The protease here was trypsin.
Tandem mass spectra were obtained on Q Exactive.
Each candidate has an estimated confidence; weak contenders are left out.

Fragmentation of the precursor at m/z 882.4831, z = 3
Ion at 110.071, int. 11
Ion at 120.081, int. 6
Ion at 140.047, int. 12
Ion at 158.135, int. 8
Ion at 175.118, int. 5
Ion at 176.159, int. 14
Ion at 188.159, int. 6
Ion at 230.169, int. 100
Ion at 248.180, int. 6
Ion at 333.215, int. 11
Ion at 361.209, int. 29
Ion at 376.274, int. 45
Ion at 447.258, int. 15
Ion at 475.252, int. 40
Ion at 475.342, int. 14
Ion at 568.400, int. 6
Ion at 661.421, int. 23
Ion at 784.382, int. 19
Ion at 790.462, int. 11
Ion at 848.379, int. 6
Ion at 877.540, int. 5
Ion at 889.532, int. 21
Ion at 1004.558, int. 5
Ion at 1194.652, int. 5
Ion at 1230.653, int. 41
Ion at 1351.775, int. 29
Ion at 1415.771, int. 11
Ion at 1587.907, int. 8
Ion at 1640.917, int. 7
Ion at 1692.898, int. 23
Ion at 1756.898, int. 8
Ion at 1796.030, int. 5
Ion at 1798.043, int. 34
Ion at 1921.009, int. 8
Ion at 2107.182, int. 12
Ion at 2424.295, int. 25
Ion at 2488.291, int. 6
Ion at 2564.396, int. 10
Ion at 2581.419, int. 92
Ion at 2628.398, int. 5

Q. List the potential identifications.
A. [TMT6plex]-MNPM[Oxidation]EPLK[TMT6plex]PEDVEWVK[TMT6plex]
Confidence in the match: high
Competing matches: nothing close

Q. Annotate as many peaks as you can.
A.
376.274: y1 +K[TMT6plex]
475.342: y2 +V
661.421: y3 +W
790.462: y4 +E
889.532: y5 +V
1004.558: y6 +D
1230.653: y8 +PE
1587.907: y9 +K[TMT6plex]
1798.043: y11 +PL
361.209: b1 +[TMT6plex]-M
475.252: b2 +N
848.379: b5 +PM[Oxidation]E
1415.771: b8 +PLK[TMT6plex]
1756.898: b11 +PED
2107.182: y14-CH4SO
784.382: b5-CH4SO
1351.775: b8-CH4SO
1692.898: b11-CH4SO
1921.009: b13-CH4SO
333.215: a1
447.258: a2
568.400: internal PLK[TMT6plex]
230.169: tag ion

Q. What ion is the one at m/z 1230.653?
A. The ion y8 accounts for m/z 1230.653: the last 8 residues (PEDVEWVK), charge 1+.

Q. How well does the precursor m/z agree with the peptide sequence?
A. Error +2.3 ppm vs. calculated m/z 882.4810.